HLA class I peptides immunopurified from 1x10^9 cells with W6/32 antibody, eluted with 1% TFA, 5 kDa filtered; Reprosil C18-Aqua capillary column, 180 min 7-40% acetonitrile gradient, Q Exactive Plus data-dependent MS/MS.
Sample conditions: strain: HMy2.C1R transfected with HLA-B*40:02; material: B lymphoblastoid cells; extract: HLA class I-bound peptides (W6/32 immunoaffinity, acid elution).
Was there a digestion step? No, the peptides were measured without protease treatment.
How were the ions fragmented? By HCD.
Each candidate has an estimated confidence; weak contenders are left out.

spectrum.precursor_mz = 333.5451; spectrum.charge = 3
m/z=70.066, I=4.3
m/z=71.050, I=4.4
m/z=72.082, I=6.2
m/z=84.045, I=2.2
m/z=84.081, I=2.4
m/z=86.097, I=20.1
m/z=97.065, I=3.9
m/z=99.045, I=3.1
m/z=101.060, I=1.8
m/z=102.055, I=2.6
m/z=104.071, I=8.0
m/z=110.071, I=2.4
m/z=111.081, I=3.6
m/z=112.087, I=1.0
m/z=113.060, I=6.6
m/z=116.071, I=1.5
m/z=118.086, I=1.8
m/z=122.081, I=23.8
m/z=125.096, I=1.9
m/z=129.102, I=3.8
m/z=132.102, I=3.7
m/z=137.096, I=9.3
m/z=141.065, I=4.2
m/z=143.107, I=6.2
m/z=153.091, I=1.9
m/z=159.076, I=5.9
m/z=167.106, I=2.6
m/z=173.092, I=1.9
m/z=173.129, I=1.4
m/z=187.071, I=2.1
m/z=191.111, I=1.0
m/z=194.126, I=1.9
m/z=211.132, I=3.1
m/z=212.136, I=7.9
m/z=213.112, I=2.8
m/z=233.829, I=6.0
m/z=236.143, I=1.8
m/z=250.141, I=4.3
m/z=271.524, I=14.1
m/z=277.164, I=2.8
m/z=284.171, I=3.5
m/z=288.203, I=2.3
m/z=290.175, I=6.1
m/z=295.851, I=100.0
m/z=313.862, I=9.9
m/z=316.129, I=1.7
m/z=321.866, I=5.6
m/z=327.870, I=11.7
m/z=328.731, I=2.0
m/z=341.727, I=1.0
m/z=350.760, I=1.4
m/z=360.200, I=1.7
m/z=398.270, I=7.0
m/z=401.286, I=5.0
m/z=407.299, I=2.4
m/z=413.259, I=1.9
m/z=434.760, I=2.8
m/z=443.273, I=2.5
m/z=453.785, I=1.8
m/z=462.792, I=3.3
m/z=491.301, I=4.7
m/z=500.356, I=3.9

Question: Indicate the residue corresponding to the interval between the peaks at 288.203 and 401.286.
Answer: It works out to 113.083, which fits leucine or isoleucine (L/I) (residue mass 113.084).

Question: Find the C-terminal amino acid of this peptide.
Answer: That is leucine or isoleucine (L/I).

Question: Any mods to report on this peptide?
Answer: The answer is no.

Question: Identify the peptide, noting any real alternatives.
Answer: GERRVIRL - confident, 99%

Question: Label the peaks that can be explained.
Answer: {"imm. V": 72.08, "imm. E-H2O": 84.05, "imm. L/I": 86.10, "imm. E": 102.06, "imm. R-NH3": 112.09, "y1": 132.10, "a2": 159.08, "b2": 187.07, "b4^2": 250.14, "y6^3": 271.52, "y2": 288.20, "prec-NH3^3": 327.87, "y5^2": 328.73, "y6-NH3^2": 398.27, "y3": 401.29, "y7-NH3^2": 462.79, "y4": 500.36}